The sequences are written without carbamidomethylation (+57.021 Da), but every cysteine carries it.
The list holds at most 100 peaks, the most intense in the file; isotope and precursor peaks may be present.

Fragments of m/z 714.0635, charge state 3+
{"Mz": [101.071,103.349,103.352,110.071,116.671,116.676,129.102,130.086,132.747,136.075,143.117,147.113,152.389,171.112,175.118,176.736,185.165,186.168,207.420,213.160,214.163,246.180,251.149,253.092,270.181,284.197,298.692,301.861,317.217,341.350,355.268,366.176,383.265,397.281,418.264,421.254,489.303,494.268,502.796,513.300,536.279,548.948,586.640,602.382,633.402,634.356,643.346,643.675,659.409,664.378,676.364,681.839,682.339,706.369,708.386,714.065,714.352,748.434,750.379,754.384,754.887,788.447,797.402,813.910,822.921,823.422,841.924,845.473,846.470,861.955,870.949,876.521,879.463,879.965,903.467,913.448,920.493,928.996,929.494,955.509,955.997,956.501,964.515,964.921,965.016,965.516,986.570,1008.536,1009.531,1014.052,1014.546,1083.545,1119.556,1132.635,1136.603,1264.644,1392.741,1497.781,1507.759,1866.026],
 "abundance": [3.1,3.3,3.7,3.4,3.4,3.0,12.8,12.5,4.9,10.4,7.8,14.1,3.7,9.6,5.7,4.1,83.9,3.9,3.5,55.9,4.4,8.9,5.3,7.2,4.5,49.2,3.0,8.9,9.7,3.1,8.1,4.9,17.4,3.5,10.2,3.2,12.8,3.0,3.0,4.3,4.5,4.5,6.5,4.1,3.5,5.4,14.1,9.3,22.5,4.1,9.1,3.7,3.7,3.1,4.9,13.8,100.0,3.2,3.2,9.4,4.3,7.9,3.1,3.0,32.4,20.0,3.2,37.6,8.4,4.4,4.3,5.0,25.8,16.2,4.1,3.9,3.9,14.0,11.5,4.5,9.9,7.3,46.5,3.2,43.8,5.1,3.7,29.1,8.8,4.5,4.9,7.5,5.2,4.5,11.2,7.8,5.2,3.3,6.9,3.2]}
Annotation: 147.113 -> y1, 246.180 -> y2, 317.217 -> y3, 418.264 -> y4, 489.303 -> y5, 602.382 -> y6, 659.409 -> y7, 788.447 -> y8, 845.473 -> y9, 1008.536 -> y10, 1136.603 -> y11, 1264.644 -> y12, 1392.741 -> y13, 1507.759 -> y14, 754.384 -> y14(2+), 822.921 -> y15(2+), 879.463 -> y16(2+), 928.996 -> y17(2+), 964.515 -> y18(2+), 643.346 -> y18(3+), 1014.052 -> y19(2+), 676.364 -> y19(3+), 213.160 -> b2, 284.197 -> b3, 383.265 -> b4, 633.402 -> b6, 748.434 -> b7, 876.521 -> b8, 502.796 -> b9(2+), 1132.635 -> b10, 861.955 -> b16(2+), 129.102 -> y1-H2O, 130.086 -> y1-NH3, 1119.556 -> y11-NH3, 813.910 -> y15-H2O(2+), 870.949 -> y16-NH3(2+), 920.493 -> y17-NH3(2+), 955.509 -> y18-H2O(2+), 955.997 -> y18-NH3(2+), 986.570 -> b9-H2O, 903.467 -> b17-H2O(2+), 185.165 -> a2, 355.268 -> a4, 708.386 -> precursor-NH3(3+), 714.065 -> precursor(3+), 143.117 -> int. VA-CO, 171.112 -> int. VA, 251.149 -> int. LH, 253.092 -> int. HD, 270.181 -> int. VAV, 366.176 -> int. LHD, 421.254 -> int. AVLH, 494.268 -> int. LHDK, 101.071 -> immonium Q, 110.071 -> immonium H, 136.075 -> immonium Y, 186.168 -> a2 iso1, 214.163 -> b2 iso1, 643.675 -> y18(3+) iso1, 754.887 -> y14(2+) iso1, 823.422 -> y15(2+) iso1, 846.470 -> y9 iso1, 879.965 -> y16(2+) iso1, 929.494 -> y17(2+) iso1, 956.501 -> y18-NH3(2+) iso1, 965.016 -> y18(2+) iso1, 965.516 -> y18(2+) iso2, 1009.531 -> y10 iso1, 1014.546 -> y19(2+) iso1
Putative peptide: IVAVLHDKQQYGEGIATAVK
Confidence: 99%
Other candidates: none found
Modified residues: none | Monoisotopic mass: 2139.1688 Da | Error: -0.1 ppm | Intensity explained: 80% | Backbone bonds with an ion: 19 of 19 | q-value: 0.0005 | Neutral mass: 2139.169 Da

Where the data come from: Digested with trypsin. The instrument in this experiment was Q Exactive HF.